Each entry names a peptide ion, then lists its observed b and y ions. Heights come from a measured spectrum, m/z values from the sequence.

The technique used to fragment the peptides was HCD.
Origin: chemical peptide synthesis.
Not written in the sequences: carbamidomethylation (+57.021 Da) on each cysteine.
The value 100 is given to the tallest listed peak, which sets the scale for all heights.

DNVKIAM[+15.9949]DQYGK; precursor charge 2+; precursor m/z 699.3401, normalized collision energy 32
m/z = 1069.535, h = 2, ann = y9
m/z = 941.440, h = 70, ann = y8
m/z = 828.356, h = 100, ann = y7
m/z = 757.319, h = 24, ann = y6
m/z = 641.827, h = 5, ann = y11^2+
m/z = 641.362, h = 2, ann = b6
m/z = 610.283, h = 17, ann = y5
m/z = 570.325, h = 10, ann = b5
m/z = 535.271, h = 9, ann = y9^2+
m/z = 495.256, h = 13, ann = y4
m/z = 457.241, h = 63, ann = b4
m/z = 367.198, h = 26, ann = y3
m/z = 204.134, h = 27, ann = y2
m/z = 147.113, h = 16, ann = y1

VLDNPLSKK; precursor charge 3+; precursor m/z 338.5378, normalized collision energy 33
m/z = 801.446, h = 28, ann = y7
m/z = 686.420, h = 20, ann = y6
m/z = 652.366, h = 1, ann = b6
m/z = 572.377, h = 100, ann = y5
m/z = 539.282, h = 2, ann = b5
m/z = 475.324, h = 28, ann = y4
m/z = 457.769, h = 1, ann = y8^2+
m/z = 442.230, h = 19, ann = b4
m/z = 362.240, h = 78, ann = y3
m/z = 343.713, h = 4, ann = y6^2+
m/z = 328.187, h = 12, ann = b3
m/z = 286.692, h = 21, ann = y5^2+
m/z = 275.208, h = 24, ann = y2
m/z = 213.160, h = 22, ann = b2
m/z = 147.113, h = 26, ann = y1

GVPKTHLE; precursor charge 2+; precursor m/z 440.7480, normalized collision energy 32
m/z = 724.399, h = 48, ann = y6
m/z = 627.346, h = 19, ann = y5
m/z = 620.352, h = 7, ann = b6
m/z = 499.251, h = 19, ann = y4
m/z = 398.203, h = 12, ann = y3
m/z = 362.703, h = 100, ann = y6^2+
m/z = 310.679, h = 2, ann = b6^2+
m/z = 261.145, h = 10, ann = y2
m/z = 157.097, h = 9, ann = b2
m/z = 148.060, h = 8, ann = y1

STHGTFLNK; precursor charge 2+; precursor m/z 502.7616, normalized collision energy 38
m/z = 816.436, h = 11, ann = y7
m/z = 679.377, h = 23, ann = y6
m/z = 631.283, h = 26, ann = b6
m/z = 484.215, h = 19, ann = b5
m/z = 408.722, h = 18, ann = y7^2+
m/z = 383.167, h = 11, ann = b4
m/z = 374.240, h = 15, ann = y3
m/z = 326.146, h = 12, ann = b3
m/z = 261.156, h = 54, ann = y2
m/z = 147.113, h = 100, ann = y1

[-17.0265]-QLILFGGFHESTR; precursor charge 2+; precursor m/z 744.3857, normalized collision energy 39
m/z = 1263.648, h = 1, ann = y11
m/z = 1150.564, h = 24, ann = y10
m/z = 1037.480, h = 72, ann = y9
m/z = 890.411, h = 100, ann = y8
m/z = 833.390, h = 19, ann = y7
m/z = 776.369, h = 10, ann = y6
m/z = 655.381, h = 2, ann = b6
m/z = 629.300, h = 25, ann = y5
m/z = 598.360, h = 1, ann = b5
m/z = 575.786, h = 3, ann = y10^2+
m/z = 519.244, h = 17, ann = y9^2+
m/z = 492.241, h = 22, ann = y4
m/z = 451.292, h = 11, ann = b4
m/z = 445.709, h = 19, ann = y8^2+
m/z = 417.199, h = 6, ann = y7^2+
m/z = 388.688, h = 4, ann = y6^2+
m/z = 363.199, h = 25, ann = y3
m/z = 338.207, h = 51, ann = b3
m/z = 276.167, h = 6, ann = y2
m/z = 225.123, h = 3, ann = b2
m/z = 175.119, h = 15, ann = y1